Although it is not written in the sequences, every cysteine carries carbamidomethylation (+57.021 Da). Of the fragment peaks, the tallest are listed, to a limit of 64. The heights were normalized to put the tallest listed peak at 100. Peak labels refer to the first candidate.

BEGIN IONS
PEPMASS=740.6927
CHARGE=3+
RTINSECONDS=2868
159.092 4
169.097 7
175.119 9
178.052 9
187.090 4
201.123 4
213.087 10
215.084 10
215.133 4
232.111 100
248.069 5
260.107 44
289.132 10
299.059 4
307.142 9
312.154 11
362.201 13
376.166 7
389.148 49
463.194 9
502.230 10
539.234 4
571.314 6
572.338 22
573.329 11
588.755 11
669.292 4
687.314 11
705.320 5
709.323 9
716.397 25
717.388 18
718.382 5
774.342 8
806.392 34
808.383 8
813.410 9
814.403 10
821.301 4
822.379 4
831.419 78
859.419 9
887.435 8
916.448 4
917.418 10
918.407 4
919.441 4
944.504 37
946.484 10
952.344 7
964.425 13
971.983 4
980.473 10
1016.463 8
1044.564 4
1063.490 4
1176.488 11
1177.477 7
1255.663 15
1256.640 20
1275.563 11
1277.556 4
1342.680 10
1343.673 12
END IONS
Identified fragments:
362.20	y3 +SQK
572.34	y5 +PI
716.40	y7 +GS
831.42	y8 +N[Deamidated]
944.50	y9 +I
1255.66	y12 +PDV
1342.68	y13 +S
859.42	y16 2+ +SCK
980.47	y18 2+ +EI
260.11	b2 +CV
389.15	b3 +E
502.23	b4 +I
964.43	b8
1176.49	b10 +PD
588.76	b10 2+
1275.56	b11 +V
813.41	y8-H2O
814.40	y8-NH3
971.98	y18-NH3 2+
232.11	a2
201.12	internal IS
213.09	internal PD
248.07	internal SC
289.13	internal CK
312.15	internal PDV
376.17	internal SCK
463.19	internal SCKS
1343.67	y13 iso1
Peptide matches:
- CVEISCKSPDVIN[Deamidated]GSPISQK via the M+1 peak (moderate, 80%)
Observed mass: 2219.056 Da (M+1 peak)

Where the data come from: The biological material was derived from Homo sapiens. Experimental condition: material: depleted plasma; treatment: adalimumab; clinical group: axial spondyloarthritis, non-responder. Digestion enzyme: trypsin. The measurements were made on Q Exactive HF.